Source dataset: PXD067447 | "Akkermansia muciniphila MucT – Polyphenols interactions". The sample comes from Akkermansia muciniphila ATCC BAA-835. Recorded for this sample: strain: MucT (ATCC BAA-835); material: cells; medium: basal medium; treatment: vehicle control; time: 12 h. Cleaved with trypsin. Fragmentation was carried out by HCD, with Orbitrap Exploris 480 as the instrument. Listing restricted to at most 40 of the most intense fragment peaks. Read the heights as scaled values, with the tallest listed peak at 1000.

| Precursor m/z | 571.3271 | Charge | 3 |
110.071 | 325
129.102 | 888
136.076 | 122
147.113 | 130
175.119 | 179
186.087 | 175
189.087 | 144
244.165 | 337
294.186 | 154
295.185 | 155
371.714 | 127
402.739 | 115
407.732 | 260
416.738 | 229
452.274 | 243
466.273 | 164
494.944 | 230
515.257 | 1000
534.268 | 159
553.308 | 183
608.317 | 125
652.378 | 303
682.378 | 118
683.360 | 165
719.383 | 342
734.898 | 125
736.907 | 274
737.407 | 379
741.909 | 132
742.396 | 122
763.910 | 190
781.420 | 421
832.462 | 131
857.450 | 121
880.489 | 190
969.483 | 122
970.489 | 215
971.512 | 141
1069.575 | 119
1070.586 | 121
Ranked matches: {"YRVDGKLVEVATHPK": "fairly high"}
PTMs: none | Matched intensity: 47% | Bond coverage: 8 of 14 | Neutral mass: 1710.959 Da | Order not shown by the fragments: Y1-D4, G5-K6, A11-H13
Explained peaks:
110.071 | 325 "imm. H"
129.102 | 888 "y1-H2O"
136.076 | 122 "imm. Y"
147.113 | 130 "y1"
175.119 | 179 "?"
186.087 | 175 "?"
189.087 | 144 "?"
244.165 | 337 "y2"
294.186 | 154 "?"
295.185 | 155 "?"
371.714 | 127 "?"
402.739 | 115 "?"
407.732 | 260 "b7-H2O++"
416.738 | 229 "b7++"
452.274 | 243 "?"
466.273 | 164 "b8++"
494.944 | 230 "?"
515.257 | 1000 "?"
534.268 | 159 "b4"
553.308 | 183 "y5"
608.317 | 125 "?"
652.378 | 303 "y6"
682.378 | 118 "?"
683.360 | 165 "?"
719.383 | 342 "b6"
734.898 | 125 "b13++"
736.907 | 274 "?"
737.407 | 379 "?"
741.909 | 132 "?"
742.396 | 122 "?"
763.910 | 190 "?"
781.420 | 421 "y7"
832.462 | 131 "b7"
857.450 | 121 "?"
880.489 | 190 "y8"
969.483 | 122 "?"
970.489 | 215 "?"
971.512 | 141 "?"
1069.575 | 119 "?"
1070.586 | 121 "?"